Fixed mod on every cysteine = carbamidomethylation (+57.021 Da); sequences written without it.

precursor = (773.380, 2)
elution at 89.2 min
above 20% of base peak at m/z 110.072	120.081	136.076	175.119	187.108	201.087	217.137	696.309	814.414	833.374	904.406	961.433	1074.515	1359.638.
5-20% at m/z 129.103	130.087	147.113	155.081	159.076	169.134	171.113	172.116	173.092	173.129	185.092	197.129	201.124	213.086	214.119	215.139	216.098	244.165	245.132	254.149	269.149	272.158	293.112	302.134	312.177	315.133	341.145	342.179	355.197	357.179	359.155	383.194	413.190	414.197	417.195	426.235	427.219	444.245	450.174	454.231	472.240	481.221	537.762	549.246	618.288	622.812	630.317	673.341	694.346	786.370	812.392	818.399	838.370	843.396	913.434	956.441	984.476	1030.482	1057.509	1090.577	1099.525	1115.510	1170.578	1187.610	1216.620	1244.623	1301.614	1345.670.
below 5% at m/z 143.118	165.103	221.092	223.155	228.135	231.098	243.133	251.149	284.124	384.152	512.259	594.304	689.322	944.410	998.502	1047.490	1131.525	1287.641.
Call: AETGLLGAHFVCDR [0.99]
Theoretical neutral mass: 1544.7406 Da; Explained intensity: 49%; Bond coverage: 11 of 13; From protein: Cytochrome b-c1 complex subunit 1, mitochondrial (UQCRC1, P31930); Protein positions: 349-362; Measured neutral mass: 1544.745 Da; Residues whose order the peaks leave open: A1-E2, C12-D13
Fragment annotation:
110.072: imm. H
120.081: imm. F
143.118: int. GL-CO
159.076: int. TG
171.113: int. GL
173.092: a2
175.119: y1
201.087: b2
213.086: int. ET-H2O
231.098: int. ET
254.149: int. TGL-H2O
272.158: int. TGL
284.124: b3-H2O
302.134: b3
341.145: b4-H2O
359.155: b4
413.190: int. GAHF
444.245: a5
450.174: y3
454.231: b5-H2O
472.240: b5
481.221: y8²⁺
537.762: y9²⁺
549.246: y4
594.304: y10²⁺
622.812: y11²⁺
673.341: y12²⁺
696.309: y5
833.374: y6
904.406: y7
944.410: y8-NH3
961.433: y8
1074.515: y9
1170.578: y10-NH3
1187.610: y10
1244.623: y11
1345.670: y12

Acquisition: Taxon: Homo sapiens. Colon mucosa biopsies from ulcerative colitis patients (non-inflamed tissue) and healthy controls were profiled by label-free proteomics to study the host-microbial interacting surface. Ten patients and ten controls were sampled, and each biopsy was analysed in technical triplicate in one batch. The sample: material: colon mucosa biopsy (sigmoid); clinical group: ulcerative colitis (non-inflamed tissue); method: nanoLC C18, Q Exactive Plus, positive DDA, label-free. The experiment used HCD for fragmentation.